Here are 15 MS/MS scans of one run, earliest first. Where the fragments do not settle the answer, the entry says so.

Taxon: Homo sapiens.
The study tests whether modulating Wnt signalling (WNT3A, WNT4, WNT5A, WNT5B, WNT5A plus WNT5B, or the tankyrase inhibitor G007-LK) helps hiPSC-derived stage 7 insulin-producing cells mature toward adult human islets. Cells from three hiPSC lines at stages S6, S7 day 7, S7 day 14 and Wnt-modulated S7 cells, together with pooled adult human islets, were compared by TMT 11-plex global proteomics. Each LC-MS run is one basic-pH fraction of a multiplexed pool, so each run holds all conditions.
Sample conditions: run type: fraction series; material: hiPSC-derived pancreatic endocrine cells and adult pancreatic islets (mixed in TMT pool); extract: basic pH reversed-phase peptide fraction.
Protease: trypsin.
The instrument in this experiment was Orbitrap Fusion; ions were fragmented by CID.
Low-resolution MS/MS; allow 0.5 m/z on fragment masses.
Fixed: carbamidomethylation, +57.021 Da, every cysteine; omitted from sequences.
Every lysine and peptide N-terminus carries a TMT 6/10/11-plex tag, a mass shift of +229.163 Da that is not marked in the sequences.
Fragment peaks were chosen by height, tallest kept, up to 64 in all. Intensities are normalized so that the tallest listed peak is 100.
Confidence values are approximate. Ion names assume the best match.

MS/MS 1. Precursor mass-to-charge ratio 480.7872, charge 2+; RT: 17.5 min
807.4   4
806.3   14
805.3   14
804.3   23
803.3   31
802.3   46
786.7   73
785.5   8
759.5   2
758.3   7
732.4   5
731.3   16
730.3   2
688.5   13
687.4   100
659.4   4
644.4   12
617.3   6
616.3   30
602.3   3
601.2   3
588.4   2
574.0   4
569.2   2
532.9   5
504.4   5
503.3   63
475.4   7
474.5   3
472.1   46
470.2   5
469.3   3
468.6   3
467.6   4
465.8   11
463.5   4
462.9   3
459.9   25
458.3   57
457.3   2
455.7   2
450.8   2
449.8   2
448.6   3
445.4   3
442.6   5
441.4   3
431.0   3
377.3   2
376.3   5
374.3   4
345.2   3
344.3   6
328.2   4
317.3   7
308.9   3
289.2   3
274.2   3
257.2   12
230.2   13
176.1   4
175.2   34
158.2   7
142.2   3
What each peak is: 175.2 y(1) +R, 274.2 y(2) +V, 458.3 y(4) +LA, 644.4 y(6) +GE, 317.3 b(1) +S, 374.3 b(2) +G, 503.3 b(3) +E, 616.3 b(4) +L, 687.4 b(5) +A, 257.2 y(2)-NH3, 328.2 y(3)-NH3, 441.4 y(4)-NH3, 289.2 a(1), 475.4 a(3), 588.4 a(4), 472.1 precursor-H2O^2, 504.4 b(3) M+1, 617.3 b(4) M+1, 688.5 b(5) M+1
ID: SGELAVR [90%]
PTMs: only the fixed ones | Matched intensity: 51% | Species: Homo sapiens | Measured neutral mass: 959.560 Da

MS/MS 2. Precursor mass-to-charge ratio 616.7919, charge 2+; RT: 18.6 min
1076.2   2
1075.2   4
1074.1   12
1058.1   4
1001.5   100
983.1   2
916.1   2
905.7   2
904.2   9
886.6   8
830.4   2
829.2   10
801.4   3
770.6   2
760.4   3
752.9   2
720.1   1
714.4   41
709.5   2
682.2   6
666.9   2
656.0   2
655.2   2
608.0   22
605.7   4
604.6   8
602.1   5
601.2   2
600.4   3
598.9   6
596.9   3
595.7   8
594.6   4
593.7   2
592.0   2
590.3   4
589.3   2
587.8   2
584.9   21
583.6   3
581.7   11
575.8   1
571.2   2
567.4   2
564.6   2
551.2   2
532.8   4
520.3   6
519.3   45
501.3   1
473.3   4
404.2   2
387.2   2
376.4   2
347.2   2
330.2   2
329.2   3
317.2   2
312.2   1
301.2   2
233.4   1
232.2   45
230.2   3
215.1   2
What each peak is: no assignments
ID: no confident match
Measured neutral mass: 1231.569 Da

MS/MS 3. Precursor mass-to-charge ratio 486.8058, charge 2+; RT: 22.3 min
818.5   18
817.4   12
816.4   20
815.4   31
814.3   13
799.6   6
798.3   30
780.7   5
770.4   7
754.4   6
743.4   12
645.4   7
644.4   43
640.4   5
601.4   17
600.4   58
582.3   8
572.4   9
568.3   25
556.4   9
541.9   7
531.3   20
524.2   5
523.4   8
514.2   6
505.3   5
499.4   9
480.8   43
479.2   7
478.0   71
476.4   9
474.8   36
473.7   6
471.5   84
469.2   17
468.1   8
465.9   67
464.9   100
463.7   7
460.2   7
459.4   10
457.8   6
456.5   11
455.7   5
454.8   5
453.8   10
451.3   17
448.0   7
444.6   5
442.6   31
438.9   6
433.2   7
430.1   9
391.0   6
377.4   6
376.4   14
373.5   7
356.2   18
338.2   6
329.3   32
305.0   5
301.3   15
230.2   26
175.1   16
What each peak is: 175.1 y(1) +R, 531.3 y(5), 644.4 y(6) +L, 329.3 b(1) +V, 499.4 b(3) +LG, 600.4 b(4) +T, 356.2 y(3)-NH3, 514.2 y(5)-NH3, 582.3 b(4)-H2O, 301.3 a(1), 478.0 precursor-H2O^2, 601.4 b(4) M+1, 645.4 y(6) M+1
ID: VLGTPTR [45%]
Measured neutral mass: 971.597 Da

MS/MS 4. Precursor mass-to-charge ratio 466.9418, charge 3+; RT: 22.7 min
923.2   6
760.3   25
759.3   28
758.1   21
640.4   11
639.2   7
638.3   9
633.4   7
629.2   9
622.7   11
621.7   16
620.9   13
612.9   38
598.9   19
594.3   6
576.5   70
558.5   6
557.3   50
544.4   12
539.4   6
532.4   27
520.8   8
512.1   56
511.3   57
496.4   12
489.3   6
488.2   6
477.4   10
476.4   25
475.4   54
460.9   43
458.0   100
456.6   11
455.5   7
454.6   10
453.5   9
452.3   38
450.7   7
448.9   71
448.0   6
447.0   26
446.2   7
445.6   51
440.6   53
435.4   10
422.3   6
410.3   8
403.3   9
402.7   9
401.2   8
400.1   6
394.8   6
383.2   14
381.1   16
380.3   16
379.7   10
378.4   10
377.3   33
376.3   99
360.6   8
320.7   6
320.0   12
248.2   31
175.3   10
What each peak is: no assignments
ID: unassigned
Measured neutral mass: 1397.804 Da

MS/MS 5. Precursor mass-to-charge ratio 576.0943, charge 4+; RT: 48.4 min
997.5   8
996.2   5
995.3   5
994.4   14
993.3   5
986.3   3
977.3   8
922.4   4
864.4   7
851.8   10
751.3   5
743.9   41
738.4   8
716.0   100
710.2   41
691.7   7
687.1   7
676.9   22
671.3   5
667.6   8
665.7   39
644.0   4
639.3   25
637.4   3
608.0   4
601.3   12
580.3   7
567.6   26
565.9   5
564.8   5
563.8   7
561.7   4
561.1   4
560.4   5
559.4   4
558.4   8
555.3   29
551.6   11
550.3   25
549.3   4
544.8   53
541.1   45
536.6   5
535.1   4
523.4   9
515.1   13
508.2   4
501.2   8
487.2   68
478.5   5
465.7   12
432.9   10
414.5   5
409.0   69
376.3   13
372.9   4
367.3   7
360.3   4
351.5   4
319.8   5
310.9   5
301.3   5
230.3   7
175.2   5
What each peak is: 175.2 y(1) +R, 487.2 y(6)^2, 544.8 y(7)^2 +D, 637.4 y(9)^2 +DA, 687.1 y(10)^2 +V, 743.9 y(11)^2 +L, 409.0 b(3)^2 +KND, 465.7 b(4)^2 +L, 515.1 b(5)^2 +V, 608.0 b(7)^2 +DA, 665.7 b(8)^2 +D, 601.3 b(10)^3 +NK, 639.3 b(11)^3 +N, 676.9 b(12)^3 +L, 710.2 b(13)^3 +V
ID: KNDLVDADNKNLVR [85%]
PTMs: only the fixed ones | Matched intensity: 45% | Species: Homo sapiens | Measured neutral mass: 2300.348 Da

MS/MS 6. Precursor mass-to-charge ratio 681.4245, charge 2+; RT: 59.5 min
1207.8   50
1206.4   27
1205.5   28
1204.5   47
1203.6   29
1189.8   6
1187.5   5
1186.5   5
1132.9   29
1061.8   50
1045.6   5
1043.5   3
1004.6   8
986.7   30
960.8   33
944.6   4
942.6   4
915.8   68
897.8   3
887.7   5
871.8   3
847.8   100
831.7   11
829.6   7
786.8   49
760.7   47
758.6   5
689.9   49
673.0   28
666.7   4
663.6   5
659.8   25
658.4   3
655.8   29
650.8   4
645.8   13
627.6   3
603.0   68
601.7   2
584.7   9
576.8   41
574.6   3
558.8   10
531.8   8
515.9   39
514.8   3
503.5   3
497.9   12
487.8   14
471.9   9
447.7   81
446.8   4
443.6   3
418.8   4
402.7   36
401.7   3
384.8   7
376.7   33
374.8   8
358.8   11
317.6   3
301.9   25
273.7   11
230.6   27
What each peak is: 376.7 y(1) +K, 447.7 y(2) +A, 576.8 y(3) +E, 689.9 y(4) +L, 760.7 y(5) +A, 847.8 y(6) +S, 960.8 y(7) +I, 1061.8 y(8) +T, 531.8 y(8)^2, 402.7 b(2) +AT, 786.8 b(6), 915.8 b(7) +E, 986.7 b(8) +A, 584.7 b(4)-H2O, 655.8 b(5)-H2O, 897.8 b(7)-H2O, 487.8 a(3), 574.6 a(4), 887.7 a(7)
ID: ATISALEAK [90%]
PTMs: only the fixed ones | Matched intensity: 53% | Measured neutral mass: 1360.834 Da

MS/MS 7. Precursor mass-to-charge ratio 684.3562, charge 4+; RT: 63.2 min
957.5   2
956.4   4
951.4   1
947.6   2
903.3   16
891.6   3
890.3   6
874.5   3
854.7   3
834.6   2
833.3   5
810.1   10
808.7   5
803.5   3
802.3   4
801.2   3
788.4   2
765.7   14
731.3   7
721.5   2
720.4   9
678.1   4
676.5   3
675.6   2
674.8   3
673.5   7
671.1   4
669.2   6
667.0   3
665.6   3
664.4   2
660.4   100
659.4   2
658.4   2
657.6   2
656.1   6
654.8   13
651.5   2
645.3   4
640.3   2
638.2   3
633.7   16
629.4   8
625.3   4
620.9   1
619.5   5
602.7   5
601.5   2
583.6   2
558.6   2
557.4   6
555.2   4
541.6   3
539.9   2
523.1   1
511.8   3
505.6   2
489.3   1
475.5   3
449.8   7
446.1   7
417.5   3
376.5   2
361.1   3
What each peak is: no assignments
ID: no reliable match
Measured neutral mass: 2733.396 Da

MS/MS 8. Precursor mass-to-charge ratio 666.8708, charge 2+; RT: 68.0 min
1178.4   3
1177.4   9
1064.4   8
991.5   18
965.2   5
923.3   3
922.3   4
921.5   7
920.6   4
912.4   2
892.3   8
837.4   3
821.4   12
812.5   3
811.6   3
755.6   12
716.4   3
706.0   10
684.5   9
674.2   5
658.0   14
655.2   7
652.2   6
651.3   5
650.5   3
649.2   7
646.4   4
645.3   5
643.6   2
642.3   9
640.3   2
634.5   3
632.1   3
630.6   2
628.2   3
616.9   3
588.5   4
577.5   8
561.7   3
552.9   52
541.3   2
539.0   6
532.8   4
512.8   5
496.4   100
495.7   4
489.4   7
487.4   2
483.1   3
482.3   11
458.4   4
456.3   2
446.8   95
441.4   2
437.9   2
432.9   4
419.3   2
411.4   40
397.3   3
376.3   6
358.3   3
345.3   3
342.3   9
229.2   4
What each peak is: no assignments
ID: not identified
Measured neutral mass: 1331.727 Da

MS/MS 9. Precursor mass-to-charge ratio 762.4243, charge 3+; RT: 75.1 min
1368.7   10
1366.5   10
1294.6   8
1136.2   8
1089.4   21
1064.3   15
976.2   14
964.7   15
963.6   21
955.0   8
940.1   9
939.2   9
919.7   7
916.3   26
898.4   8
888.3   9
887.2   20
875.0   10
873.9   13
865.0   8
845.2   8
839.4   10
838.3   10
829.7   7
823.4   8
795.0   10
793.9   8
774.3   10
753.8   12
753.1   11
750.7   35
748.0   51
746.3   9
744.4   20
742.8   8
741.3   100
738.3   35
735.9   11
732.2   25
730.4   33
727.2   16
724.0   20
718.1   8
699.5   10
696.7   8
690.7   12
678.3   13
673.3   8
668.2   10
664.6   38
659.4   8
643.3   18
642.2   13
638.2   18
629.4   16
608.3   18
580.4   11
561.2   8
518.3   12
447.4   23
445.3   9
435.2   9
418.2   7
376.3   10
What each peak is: no assignments
ID: no peptide assigned
Measured neutral mass: 2284.251 Da

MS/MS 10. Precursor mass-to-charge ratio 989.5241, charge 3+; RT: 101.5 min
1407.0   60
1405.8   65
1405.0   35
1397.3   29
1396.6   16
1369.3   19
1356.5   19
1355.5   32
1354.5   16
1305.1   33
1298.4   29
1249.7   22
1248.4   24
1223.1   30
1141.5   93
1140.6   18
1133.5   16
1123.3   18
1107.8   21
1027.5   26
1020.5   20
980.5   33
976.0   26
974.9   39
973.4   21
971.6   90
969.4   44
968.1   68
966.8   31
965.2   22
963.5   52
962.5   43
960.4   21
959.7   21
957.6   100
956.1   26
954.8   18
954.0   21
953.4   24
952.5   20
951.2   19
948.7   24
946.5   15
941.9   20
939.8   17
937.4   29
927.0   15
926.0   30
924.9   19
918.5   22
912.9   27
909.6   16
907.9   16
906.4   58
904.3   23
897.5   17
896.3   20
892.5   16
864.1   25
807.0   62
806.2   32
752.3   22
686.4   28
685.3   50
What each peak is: no assignments
ID: none found
Measured neutral mass: 2965.550 Da

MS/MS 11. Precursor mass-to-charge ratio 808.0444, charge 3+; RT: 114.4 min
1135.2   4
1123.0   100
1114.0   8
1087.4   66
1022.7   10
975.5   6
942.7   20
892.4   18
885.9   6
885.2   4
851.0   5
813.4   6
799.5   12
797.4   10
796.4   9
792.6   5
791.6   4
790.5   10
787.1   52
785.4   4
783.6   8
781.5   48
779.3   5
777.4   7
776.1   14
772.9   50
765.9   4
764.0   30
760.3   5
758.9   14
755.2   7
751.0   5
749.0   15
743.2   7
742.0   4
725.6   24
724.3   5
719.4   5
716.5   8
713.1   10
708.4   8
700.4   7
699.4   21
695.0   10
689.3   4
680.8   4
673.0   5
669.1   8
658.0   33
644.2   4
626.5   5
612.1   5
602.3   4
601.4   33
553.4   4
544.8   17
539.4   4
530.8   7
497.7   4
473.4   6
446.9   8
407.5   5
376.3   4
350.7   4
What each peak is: no assignments
ID: unassigned
Measured neutral mass: 2421.111 Da

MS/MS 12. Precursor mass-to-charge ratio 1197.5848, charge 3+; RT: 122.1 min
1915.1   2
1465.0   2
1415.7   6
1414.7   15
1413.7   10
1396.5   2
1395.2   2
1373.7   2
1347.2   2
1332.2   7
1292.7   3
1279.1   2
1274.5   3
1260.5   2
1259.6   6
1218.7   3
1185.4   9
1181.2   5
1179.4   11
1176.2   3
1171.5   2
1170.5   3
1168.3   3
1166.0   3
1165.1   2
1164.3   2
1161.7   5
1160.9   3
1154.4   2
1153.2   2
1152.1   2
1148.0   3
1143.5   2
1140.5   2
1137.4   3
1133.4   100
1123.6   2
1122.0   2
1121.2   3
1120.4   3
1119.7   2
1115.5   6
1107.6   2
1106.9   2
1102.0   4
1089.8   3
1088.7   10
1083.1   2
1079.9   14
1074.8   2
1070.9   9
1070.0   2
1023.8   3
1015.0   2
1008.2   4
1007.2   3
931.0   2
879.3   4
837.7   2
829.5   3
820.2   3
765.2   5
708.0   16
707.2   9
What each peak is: no assignments
ID: not identified
Measured neutral mass: 3589.733 Da

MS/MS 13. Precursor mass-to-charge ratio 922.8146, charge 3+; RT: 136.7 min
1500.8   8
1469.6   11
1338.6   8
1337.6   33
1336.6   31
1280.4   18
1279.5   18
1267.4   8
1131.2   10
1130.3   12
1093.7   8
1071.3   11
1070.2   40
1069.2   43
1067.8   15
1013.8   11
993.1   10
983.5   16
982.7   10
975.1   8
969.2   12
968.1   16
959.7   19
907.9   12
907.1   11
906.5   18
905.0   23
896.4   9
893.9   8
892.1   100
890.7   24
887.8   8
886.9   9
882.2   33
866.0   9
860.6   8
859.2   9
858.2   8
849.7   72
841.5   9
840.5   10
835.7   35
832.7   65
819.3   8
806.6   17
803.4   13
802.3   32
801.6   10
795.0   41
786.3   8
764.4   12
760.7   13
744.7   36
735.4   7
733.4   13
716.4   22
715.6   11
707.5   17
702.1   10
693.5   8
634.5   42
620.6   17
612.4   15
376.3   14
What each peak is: 802.3 y(7), 1069.2 y(10) +PGI, 1279.5 y(12) +PI, 1336.6 y(13) +G, 819.3 y(15)^2 +HY, 968.1 y(18)^2 +PSN, 733.4 b(4), 1130.3 b(8), 1267.4 b(9) +H, 634.5 b(9)^2, 744.7 b(11)^2 +YG, 849.7 b(13)^2 +PI, 983.5 b(16)^2 +PGI, 735.4 b(11)-H2O^2, 840.5 b(13)-H2O^2, 803.4 y(7) M+1, 1131.2 b(8) M+1, 1280.4 y(12) M+1, 1337.6 y(13) M+1
ID: ECTIVPSNHYGPIPGIPVGSTWR [85%]
PTMs: only the fixed ones | Matched intensity: 36% | Species: Homo sapiens | Measured neutral mass: 2765.422 Da

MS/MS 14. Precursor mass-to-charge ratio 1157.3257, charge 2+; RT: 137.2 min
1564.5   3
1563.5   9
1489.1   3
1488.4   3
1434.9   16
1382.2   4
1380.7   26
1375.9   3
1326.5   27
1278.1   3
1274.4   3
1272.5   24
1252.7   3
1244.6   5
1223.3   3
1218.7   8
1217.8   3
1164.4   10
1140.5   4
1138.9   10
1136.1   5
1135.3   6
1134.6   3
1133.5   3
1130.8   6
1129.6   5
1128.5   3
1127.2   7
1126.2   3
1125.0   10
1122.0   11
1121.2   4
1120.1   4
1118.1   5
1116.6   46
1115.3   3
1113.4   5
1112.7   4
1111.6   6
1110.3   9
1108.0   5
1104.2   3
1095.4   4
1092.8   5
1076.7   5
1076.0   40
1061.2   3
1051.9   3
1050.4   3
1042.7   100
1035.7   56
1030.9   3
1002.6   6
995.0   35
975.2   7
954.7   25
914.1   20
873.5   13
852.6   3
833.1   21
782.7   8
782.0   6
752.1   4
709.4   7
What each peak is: no assignments
ID: unknown
Measured neutral mass: 2312.637 Da

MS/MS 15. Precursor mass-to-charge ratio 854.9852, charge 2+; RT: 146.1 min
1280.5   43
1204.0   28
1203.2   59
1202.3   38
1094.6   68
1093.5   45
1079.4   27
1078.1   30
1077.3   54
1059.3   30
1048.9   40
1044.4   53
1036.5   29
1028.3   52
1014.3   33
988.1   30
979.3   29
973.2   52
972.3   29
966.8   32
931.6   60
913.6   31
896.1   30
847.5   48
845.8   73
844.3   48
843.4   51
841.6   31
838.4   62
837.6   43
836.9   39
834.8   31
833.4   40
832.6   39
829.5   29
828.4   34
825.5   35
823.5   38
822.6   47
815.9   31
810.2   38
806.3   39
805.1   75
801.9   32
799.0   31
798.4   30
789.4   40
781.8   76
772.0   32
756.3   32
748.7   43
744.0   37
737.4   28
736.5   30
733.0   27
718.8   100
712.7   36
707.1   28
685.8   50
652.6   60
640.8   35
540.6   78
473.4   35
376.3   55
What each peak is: 847.5 y(6), 1059.3 y(8) +PD, 845.8 precursor-H2O^2
ID: VGYTPDWIFLLR [30%]
Measured neutral mass: 1707.956 Da